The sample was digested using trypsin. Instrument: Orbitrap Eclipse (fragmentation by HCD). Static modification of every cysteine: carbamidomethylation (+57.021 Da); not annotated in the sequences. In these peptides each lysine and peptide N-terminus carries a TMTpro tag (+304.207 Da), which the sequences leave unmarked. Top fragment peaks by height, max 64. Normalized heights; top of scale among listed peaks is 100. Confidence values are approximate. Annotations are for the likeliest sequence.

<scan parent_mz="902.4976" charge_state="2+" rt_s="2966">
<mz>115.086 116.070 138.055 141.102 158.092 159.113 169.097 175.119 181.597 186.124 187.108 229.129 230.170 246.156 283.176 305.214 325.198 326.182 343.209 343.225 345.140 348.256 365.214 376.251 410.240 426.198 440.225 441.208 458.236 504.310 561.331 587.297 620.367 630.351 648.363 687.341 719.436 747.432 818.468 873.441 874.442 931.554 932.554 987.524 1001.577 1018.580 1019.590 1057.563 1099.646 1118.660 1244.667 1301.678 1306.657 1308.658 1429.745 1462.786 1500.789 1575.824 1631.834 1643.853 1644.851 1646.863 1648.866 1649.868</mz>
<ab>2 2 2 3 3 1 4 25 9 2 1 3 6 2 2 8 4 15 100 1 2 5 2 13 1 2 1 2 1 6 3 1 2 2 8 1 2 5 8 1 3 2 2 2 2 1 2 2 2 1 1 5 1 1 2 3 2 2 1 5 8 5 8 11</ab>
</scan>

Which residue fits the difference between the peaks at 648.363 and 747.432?
The two peaks differ by 99.069; this matches valine (V), residue mass 99.068.

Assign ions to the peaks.
175.12,y1 +R
246.16,y2 +A
343.21,y3 +P
458.24,y4 +D
687.34,y6 +TQ
873.44,y8 +SV
1057.56,y10 +AL
376.25,b1 +A
504.31,b2 +Q
561.33,b3 +G
648.36,b4 +S
747.43,b5 +V
818.47,b6 +A
931.55,b7 +L
1018.58,b8 +S
158.09,y1-NH3
229.13,y2-NH3
325.20,y3-H2O
326.18,y3-NH3
440.23,y4-H2O
441.21,y4-NH3
630.35,b4-H2O
1099.65,b9-H2O
348.26,a1
620.37,a4
719.44,a5
141.10,int(PA-CO)
159.11,int(SV-CO)
169.10,int(PA)
187.11,int(SV)
345.14,int(TQD)
305.21,intact tag
932.55,b7 isotope

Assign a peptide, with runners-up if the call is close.
AQGSVALSVTQDPAR
Assignment confidence: 99%
Other candidates: none found